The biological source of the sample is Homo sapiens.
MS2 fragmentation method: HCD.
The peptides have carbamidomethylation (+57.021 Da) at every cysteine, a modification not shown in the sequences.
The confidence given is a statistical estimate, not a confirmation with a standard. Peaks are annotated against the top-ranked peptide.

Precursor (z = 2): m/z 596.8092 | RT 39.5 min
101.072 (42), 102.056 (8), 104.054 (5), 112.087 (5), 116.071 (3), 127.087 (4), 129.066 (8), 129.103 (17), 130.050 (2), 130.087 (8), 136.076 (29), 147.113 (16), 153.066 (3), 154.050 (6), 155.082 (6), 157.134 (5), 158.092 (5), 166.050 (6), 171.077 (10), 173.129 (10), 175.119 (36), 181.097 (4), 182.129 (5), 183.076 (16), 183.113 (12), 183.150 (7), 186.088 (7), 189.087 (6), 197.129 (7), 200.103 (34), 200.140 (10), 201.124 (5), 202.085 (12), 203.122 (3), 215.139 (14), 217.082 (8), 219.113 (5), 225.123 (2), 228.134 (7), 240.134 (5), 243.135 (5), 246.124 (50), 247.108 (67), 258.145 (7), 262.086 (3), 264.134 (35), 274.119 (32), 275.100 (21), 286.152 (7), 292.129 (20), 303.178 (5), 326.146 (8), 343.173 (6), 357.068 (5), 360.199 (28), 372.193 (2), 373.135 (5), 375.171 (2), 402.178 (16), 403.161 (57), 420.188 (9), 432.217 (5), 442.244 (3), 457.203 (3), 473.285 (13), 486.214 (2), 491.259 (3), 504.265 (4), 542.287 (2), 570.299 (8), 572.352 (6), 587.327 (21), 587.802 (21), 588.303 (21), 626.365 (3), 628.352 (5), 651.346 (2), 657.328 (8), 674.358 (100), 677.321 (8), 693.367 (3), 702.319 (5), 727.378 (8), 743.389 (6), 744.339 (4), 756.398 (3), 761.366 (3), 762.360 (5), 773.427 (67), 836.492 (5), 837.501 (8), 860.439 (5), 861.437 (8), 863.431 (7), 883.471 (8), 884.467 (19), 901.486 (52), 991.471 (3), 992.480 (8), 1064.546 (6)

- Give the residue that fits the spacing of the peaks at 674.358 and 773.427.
  The gap equals 99.069 and corresponds to valine (V), which has a residue mass of 99.068.

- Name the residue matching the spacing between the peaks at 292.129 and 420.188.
  For a gap of 128.059, the match is glutamine (Q), with residue mass 128.059.

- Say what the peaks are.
  175.119 y1 | 303.178 y2 | 360.199 y3 | 473.285 y4 | 587.327 y5 | 674.358 y6 | 773.427 y7 | 901.486 y8 | 1064.546 y9 | 292.129 b2 | 420.188 b3 | 158.092 y1-NH3 | 286.152 y2-NH3 | 343.173 y3-NH3 | 570.299 y5-NH3 | 657.328 y6-NH3 | 756.398 y7-NH3 | 883.471 y8-H2O | 884.467 y8-NH3 | 442.244 y8-H2O++ | 274.119 b2-H2O | 275.100 b2-NH3 | 402.178 b3-H2O | 403.161 b3-NH3 | 702.319 b6-H2O | 101.072 a1 | 264.134 a2 | 587.802 p-H2O++ | 186.088 internal GQ | 200.140 internal QV-CO | 228.134 internal QV | 112.087 imm. R-NH3 | 136.076 imm. Y | 588.303 p-H2O++ isotope

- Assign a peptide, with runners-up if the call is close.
  QYQVSNLGQR - 0.99

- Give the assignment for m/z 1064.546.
  The signal at m/z 1064.546 corresponds to y9, namely the last 9 residues (YQVSNLGQR), charge 1+.